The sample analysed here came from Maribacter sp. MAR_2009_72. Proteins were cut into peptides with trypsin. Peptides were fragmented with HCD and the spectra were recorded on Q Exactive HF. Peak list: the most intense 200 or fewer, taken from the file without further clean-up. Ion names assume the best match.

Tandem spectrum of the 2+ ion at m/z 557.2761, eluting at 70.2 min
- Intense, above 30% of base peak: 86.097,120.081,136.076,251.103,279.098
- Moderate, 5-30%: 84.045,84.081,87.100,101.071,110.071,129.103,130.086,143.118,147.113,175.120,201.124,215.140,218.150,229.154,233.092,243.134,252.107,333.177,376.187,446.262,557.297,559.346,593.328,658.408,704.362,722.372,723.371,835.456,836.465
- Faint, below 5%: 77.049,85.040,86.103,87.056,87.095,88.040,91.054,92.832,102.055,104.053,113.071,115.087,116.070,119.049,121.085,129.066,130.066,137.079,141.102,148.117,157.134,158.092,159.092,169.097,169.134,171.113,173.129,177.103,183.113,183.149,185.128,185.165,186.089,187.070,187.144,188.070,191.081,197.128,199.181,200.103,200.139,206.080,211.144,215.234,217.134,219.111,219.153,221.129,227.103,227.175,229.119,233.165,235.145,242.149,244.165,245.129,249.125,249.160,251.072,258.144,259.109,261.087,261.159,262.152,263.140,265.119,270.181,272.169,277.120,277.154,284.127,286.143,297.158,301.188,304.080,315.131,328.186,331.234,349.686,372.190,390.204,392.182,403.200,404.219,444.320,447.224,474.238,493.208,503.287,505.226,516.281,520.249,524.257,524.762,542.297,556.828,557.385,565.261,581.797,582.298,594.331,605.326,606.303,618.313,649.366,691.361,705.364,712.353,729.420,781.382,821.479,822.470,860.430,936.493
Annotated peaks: 84.045 = immonium E-H2O | 84.081 = immonium K-NH3 | 86.097 = immonium L/I | 88.040 = a_1 | 102.055 = immonium E | 120.081 = immonium F | 121.085 = immonium F M+1 | 129.103 = y_1-H2O | 130.086 = y_1-NH3 | 136.076 = immonium Y | 137.079 = immonium Y M+1 | 147.113 = y_1 | 148.117 = y_1 M+1 | 187.070 = internal N[Deamidated]A | 200.139 = y_2-H2O | 201.124 = y_2-NH3 | 215.140 = internal LE-CO | 218.150 = y_2 | 219.153 = y_2 M+1 | 229.119 = internal LN[Deamidated] | 233.165 = internal FL-CO | 243.134 = internal LE | 249.125 = internal EF-CO | 249.160 = internal YL-CO | 251.103 = a_2 | 252.107 = a_2 M+1 | 259.109 = internal EF-H2O | 261.087 = b_2-H2O | 261.159 = internal FL | 277.120 = internal EF | 277.154 = internal YL | 279.098 = b_2 | 333.177 = y_3 | 372.190 = internal LEF-H2O | 376.187 = internal FLN[Deamidated] | 390.204 = internal LEF | 392.182 = b_3 | 446.262 = y_4 | 447.224 = internal FLN[Deamidated]A | 503.287 = internal LEFL | 505.226 = internal EFLN[Deamidated] | 593.328 = y_5 | 594.331 = y_5 M+1 | 704.362 = y_6-H2O | 705.364 = y_6-H2O M+1 | 722.372 = y_6 | 723.371 = y_6 M+1 | 781.382 = b_6 | 835.456 = y_7 | 836.465 = y_7 M+1
Candidate peptides:
#1 DYLEFLN[Deamidated]AK (confidence 99%)
Cleavages seen: 7 of 8; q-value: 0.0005; Observed mass: 1112.538 Da